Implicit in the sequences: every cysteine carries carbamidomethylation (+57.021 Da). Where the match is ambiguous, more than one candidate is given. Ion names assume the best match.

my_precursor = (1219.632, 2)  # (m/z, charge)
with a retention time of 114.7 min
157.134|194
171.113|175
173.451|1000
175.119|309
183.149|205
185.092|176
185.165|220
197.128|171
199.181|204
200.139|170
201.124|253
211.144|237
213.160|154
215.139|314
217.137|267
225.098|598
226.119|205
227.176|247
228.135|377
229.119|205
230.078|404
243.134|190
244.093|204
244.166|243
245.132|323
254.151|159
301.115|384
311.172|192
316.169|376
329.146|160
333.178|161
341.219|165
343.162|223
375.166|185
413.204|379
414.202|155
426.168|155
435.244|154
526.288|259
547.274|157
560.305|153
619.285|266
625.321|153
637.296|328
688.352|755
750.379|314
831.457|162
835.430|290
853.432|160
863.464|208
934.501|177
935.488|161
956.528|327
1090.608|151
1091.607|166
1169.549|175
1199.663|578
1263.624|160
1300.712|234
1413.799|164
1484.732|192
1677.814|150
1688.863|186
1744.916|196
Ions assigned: no assignments
What it could be: none found
Neutral mass: 2437.249 Da

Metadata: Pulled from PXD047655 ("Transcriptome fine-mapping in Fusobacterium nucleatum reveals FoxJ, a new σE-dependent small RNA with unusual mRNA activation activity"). Organism of origin: Fusobacterium nucleatum subsp. nucleatum ATCC 23726. Experimental condition: strain: ATCC 23726; material: cells; genome: NZ_CP028109.1. Proteins were cut into peptides with trypsin. Fragmentation by HCD; spectra measured on Orbitrap Fusion.